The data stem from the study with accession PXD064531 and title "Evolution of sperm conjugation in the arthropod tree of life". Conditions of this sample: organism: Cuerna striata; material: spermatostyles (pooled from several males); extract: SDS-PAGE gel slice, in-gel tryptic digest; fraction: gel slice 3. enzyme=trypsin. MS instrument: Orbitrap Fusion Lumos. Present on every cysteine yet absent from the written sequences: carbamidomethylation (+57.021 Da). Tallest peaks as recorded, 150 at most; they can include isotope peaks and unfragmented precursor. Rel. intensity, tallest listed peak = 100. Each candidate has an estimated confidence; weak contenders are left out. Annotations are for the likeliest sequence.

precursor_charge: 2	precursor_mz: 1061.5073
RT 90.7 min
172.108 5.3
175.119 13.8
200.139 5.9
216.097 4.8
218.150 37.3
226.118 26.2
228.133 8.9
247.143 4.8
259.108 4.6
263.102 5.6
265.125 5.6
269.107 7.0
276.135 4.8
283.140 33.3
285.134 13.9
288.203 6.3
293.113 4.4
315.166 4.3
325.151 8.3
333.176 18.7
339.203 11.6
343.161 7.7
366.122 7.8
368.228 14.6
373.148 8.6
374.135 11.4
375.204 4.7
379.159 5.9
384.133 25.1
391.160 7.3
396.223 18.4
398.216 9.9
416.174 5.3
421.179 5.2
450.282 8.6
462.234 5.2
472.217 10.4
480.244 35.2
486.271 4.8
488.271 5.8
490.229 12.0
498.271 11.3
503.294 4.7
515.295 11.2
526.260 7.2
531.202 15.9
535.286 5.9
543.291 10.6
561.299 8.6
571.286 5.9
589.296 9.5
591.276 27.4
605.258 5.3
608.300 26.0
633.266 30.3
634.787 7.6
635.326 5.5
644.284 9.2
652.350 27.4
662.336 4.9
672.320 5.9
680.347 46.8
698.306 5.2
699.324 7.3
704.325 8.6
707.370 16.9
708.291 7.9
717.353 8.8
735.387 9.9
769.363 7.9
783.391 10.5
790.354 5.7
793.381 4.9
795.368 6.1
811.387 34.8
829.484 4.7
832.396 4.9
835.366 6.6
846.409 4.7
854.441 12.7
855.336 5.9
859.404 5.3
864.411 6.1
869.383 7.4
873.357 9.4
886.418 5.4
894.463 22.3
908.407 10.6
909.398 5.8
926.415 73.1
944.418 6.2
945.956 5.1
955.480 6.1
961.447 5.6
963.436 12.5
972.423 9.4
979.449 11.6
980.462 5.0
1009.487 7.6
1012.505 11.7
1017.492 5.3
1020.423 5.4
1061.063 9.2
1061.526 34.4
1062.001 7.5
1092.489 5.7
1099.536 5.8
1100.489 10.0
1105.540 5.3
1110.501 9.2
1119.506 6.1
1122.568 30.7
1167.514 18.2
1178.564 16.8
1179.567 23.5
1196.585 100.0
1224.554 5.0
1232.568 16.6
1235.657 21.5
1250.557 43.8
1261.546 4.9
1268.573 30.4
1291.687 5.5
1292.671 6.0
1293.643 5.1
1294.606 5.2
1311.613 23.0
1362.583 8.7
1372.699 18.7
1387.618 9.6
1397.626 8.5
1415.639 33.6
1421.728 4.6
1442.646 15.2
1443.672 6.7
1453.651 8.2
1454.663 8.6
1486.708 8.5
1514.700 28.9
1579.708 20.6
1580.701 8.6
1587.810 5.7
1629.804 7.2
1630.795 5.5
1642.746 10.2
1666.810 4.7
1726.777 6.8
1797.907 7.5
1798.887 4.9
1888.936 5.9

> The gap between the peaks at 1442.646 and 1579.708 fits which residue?
Here the gap is 137.062, a match for histidine (H) with its residue mass of 137.059.

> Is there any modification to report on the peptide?
Negative.

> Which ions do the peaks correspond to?
y(2)-H2O	200.14
y(2)	218.15
PQ internal	226.12
VQ internal	228.13
FV internal	247.14
FD internal	263.10
b(3)-H2O	265.13
HM internal	269.11
QF internal	276.14
b(3)	283.14
FH internal	285.13
y(3)-H2O	315.17
y(3)	333.18
PQL internal	339.20
PSGT internal	343.16
a(4)	368.23
FVQ internal	375.20
HMD internal	384.13
QFD internal	391.16
b(4)	396.22
LFH internal	398.22
FHM internal	416.17
y(4)-H2O	462.23
y(4)	480.24
PQLF internal	486.27
VQFD internal	490.23
a(5)	515.30
b(5)-NH3	526.26
FHMD internal	531.20
b(5)	543.29
PSGTFV internal	589.30
y(5)-NH3	591.28
y(5)	608.30
b(12) 2+	634.79
a(6)	652.35
b(6)-H2O	662.34
b(6)	680.35
b(13)-H2O 2+	699.32
y(6)	707.37
a(7)	783.39
y(14) 2+	790.35
b(7)-H2O	793.38
b(7)	811.39
y(7)	854.44
b(16)-H2O 2+	886.42
b(8)-H2O	908.41
b(8)-NH3	909.40
b(8)	926.42
b(17)-NH3 2+	944.42
y(8)	955.48
b(18)-H2O 2+	979.45
y(9)	1012.51
b(10)-H2O	1092.49
y(10)	1099.54
b(10)	1110.50
b(11)	1167.51
y(11)-H2O	1178.56
y(11)-NH3	1179.57
y(11)	1196.59
b(12)-H2O	1250.56
b(12)	1268.57
y(12)-NH3	1294.61
y(12)	1311.61
b(13)-H2O	1397.63
b(13)	1415.64
y(13)	1442.65
a(14)	1486.71
b(14)	1514.70
y(14)	1579.71
y(14) isotope	1580.70
b(15)	1642.75
y(15)	1726.78

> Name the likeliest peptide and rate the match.
GPQLFHMDPSGTFVQFDAK
Estimated confidence: 0.99
Alternative assignments: none

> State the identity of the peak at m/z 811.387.
The peak at m/z 811.387 is the ion b(7), which here means the first 7 residues (GPQLFHM), charge 1+.

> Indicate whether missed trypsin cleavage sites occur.
No missed cleavages.

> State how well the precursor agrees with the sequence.
Using the theoretical m/z of 1061.5068, one obtains an error of +0.5 ppm.

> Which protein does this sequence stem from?
Proteasome subunit alpha type (g.15575, A0A1B6EX92, Cuerna arida), residues 150 to 168.